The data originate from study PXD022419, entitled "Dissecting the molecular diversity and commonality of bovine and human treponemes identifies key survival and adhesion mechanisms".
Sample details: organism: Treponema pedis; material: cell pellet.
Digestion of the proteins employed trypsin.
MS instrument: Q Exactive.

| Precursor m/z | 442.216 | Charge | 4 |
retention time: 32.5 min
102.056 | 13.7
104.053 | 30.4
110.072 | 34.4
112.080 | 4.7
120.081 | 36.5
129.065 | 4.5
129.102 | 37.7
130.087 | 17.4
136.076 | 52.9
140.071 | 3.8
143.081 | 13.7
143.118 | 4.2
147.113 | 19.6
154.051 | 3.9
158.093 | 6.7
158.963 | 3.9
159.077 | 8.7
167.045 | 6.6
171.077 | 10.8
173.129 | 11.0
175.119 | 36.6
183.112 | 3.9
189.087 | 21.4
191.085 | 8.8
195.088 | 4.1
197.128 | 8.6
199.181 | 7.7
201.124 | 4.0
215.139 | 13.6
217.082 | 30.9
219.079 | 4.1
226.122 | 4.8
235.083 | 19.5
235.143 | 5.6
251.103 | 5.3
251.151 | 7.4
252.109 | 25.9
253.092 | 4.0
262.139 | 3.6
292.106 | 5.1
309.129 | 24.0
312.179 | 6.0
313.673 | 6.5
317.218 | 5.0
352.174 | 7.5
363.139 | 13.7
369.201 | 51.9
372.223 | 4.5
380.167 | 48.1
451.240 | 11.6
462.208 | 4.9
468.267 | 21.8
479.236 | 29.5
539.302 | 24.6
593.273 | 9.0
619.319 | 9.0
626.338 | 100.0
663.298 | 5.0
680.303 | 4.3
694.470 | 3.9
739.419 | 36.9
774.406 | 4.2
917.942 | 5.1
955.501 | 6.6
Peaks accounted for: 175.12 (y1), 312.18 (y2), 369.20 (y3), 468.27 (y4), 539.30 (y5), 626.34 (y6), 313.67 (y6^2), 739.42 (y7), 955.50 (y9), 252.11 (b2), 309.13 (b3), 380.17 (b4), 479.24 (b5), 593.27 (b6), 680.30 (b7), 158.09 (y1-NH3), 352.17 (y3-NH3), 451.24 (y4-NH3), 226.12 (y4-NH3^2), 235.08 (b2-NH3), 292.11 (b3-NH3), 363.14 (b4-NH3), 462.21 (b5-NH3), 129.07 (internal GA), 159.08 (internal SA), 173.13 (internal IS-CO), 183.11 (internal IS-H2O), 189.09 (internal SE-CO), 191.09 (internal SM-CO), 195.09 (internal HG), 201.12 (internal IS), 217.08 (internal SE), 219.08 (internal SM), 102.06 (immonium E), 104.05 (immonium M), 110.07 (immonium H)
Possible identities:
#1 NHGAVNSMSEISAVGHR | firm
Formula: C71H116N26O25S | Calculated mass: 1764.8326 Da | Share of listed intensity explained: 69% | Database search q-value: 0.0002 | Protein match: Acetate kinase (ackA, S5ZP21) | Protein positions: 75-91 | Precursor neutral mass: 1764.835 Da | Stretches of unproven order: N1-H2, S9-E10